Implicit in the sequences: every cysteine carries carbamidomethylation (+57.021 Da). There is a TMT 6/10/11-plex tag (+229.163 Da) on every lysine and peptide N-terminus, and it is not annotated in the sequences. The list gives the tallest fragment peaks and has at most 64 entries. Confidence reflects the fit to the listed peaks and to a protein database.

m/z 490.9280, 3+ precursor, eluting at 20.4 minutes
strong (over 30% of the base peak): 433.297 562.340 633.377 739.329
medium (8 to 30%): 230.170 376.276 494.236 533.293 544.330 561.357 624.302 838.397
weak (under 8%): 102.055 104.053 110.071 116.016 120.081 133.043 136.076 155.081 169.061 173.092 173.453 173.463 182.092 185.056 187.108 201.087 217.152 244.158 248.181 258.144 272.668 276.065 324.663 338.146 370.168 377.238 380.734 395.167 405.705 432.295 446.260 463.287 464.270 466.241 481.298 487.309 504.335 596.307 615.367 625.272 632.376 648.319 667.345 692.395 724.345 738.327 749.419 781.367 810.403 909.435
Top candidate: FSCDVAEGK (0.99)
Explained intensity: 74% | Organism: Homo sapiens
Marked peaks: 102.055 = Imm-E, 120.081 = Imm-F, 133.043 = Imm-C(cam), 173.092 = internal AE-CO, 201.087 = internal AE, 217.152 = y2²⁺, 230.170 = whole tag, 272.668 = y3-H2O²⁺, 276.065 = internal CD, 376.276 = y1, 377.238 = b1, 433.297 = y2, 446.260 = b2-H2O, 464.270 = b2, 544.330 = y3-H2O, 562.340 = y3, 596.307 = a3, 615.367 = y4-H2O, 624.302 = b3, 633.377 = y4, 739.329 = b4, 810.403 = a5, 838.397 = b5, 909.435 = b6

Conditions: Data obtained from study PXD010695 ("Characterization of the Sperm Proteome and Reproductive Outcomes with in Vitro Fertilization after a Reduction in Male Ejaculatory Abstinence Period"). The sample was taken from Homo sapiens. Experimental condition: material: sperm from semen; clinical group: normal. Digestion was done with trypsin. The measurements used Orbitrap Fusion as the mass spectrometer and HCD for fragmentation.